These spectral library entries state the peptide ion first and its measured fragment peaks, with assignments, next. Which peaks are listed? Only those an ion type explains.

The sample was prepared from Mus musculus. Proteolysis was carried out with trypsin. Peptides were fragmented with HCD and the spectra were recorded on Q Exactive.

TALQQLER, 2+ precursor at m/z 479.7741
74.060	16	a1
84.045	13	immonium E-H2O
86.097	100	immonium L/I
101.071	16	immonium Q
102.055	5	immonium E
145.097	61	a2
155.081	3	b2-H2O
157.134	11	int AL-CO
173.092	54	b2
175.119	21	y1
185.129	5	int AL
242.150	12	int LQ
286.177	4	b3
304.162	8	y2
328.180	5	y5-H2O++
337.185	3	y5++
385.213	4	y6-NH3++
393.727	4	y6++
394.230	4	y6++ isotope
417.246	11	y3
527.289	3	y4-H2O
528.276	3	y4-NH3
545.305	26	y4
655.355	4	y5-H2O
656.341	10	y5-NH3
673.364	32	y5
786.449	35	y6
857.480	4	y7
How sure: 99%

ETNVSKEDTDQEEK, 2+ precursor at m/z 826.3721
129.103	31	y1-H2O
130.087	7	y1-NH3
147.113	26	y1
231.098	11	b2
258.147	17	y2-H2O
276.156	33	y2
327.131	42	b3-H2O
345.141	56	b3
416.217	23	a4
444.210	18	b4
533.258	29	y4
711.329	23	y12++
749.339	28	y6
817.365	93	parent-H2O++
993.405	39	y8
1121.503	32	y9
1208.529	100	y10
How sure: 99%